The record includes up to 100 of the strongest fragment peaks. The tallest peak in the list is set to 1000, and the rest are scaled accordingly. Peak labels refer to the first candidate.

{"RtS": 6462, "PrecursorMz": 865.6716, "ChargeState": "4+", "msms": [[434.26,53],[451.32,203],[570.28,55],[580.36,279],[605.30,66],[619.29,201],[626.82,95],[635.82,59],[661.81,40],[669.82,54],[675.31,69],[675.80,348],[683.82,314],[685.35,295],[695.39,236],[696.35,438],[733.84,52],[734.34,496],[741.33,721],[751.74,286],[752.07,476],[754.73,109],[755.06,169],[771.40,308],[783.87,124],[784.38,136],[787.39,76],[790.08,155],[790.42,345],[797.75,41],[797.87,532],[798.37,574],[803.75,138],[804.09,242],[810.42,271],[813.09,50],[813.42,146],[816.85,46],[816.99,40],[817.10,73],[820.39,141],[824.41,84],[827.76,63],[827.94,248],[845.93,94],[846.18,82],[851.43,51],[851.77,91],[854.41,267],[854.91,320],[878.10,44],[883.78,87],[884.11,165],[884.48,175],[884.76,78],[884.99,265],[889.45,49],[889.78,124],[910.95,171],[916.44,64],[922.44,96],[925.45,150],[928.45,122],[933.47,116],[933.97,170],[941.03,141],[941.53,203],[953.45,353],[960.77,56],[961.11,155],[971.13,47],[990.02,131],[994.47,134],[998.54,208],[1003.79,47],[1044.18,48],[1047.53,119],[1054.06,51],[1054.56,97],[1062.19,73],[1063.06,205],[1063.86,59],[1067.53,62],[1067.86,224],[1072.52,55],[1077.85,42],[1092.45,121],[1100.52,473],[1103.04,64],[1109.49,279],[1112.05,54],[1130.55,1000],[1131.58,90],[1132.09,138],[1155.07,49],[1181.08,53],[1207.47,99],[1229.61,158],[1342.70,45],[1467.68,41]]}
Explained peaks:
- 434.26: b1
- 451.32: y1
- 580.36: y2
- 619.29: b7(2+)
- 675.31: b8-NH3(2+)
- 683.82: b8(2+)
- 695.39: y3
- 696.35: b3
- 741.33: b9(2+)
- 751.74: b13(3+)
- 752.07: b13(3+) M+1
- 771.40: y8-H3PO4(2+)
- 787.39: y14(3+)
- 790.08: b14(3+)
- 790.42: b14(3+) M+1
- 797.87: b10(2+)
- 798.37: b10(2+) M+1
- 810.42: y4
- 820.39: y8(2+)
- 824.41: b4
- 827.94: y9-H3PO4(2+)
- 854.41: b11(2+)
- 854.91: b11(2+) M+1
- 884.48: y10-H3PO4(2+)
- 884.99: y10-H3PO4(2+) M+1
- 910.95: b12(2+)
- 922.44: b17(3+)
- 925.45: y5
- 933.47: y10(2+)
- 933.97: y10(2+) M+1
- 941.03: y11-H3PO4(2+)
- 941.53: y11-H3PO4(2+) M+1
- 953.45: b5
- 960.77: b18(3+)
- 961.11: b18(3+) M+1
- 990.02: y11(2+)
- 994.47: y6-H3PO4
- 998.54: y12-H3PO4(2+)
- 1003.79: b19(3+)
- 1047.53: y12(2+)
- 1063.06: y13-H3PO4(2+)
- 1072.52: a6
- 1092.45: y6
- 1100.52: b6
- 1103.04: y13-H2O(2+)
- 1109.49: y7-H3PO4
- 1112.05: y13(2+)
- 1207.47: y7
Candidates, best first:
1. [+304.2071]-EFDQEFHEDILLK[+304.2071]DS[+79.9663]DDDEK[+304.2071] (0.99)
PTMs: a TMTpro tag on the N-terminus, a TMTpro tag on K13, phosphorylation on S15 and a TMTpro tag on K20
Mass error: -0.4 ppm
Matched intensity: 63%
Backbone bonds with an ion: 18 of 19
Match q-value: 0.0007
Protein: WD repeat-containing protein, putative (PF3D7_1409000, Q8IM06)
Residues: 197-216
Organism: Plasmodium falciparum
Observed mass: 3458.657 Da

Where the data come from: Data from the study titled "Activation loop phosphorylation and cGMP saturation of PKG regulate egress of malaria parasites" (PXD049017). The origin of the sample is Plasmodium falciparum 3D7. Experimental condition: strain: 3D7; material: schizonts; treatment: compound 2 for 2 h then washout for 15 min; extract: phosphopeptides (SMOAC TiO2 and Fe-NTA), high pH reversed-phase fraction; tmt mix: PKG-GFP control, pkg T695A and pkg T695E lines (rapamycin treated), 3 biological x 2 technical replicates; fraction: 4. Digestion was done with trypsin. Fragment spectra were generated by CID and measured on Orbitrap Eclipse.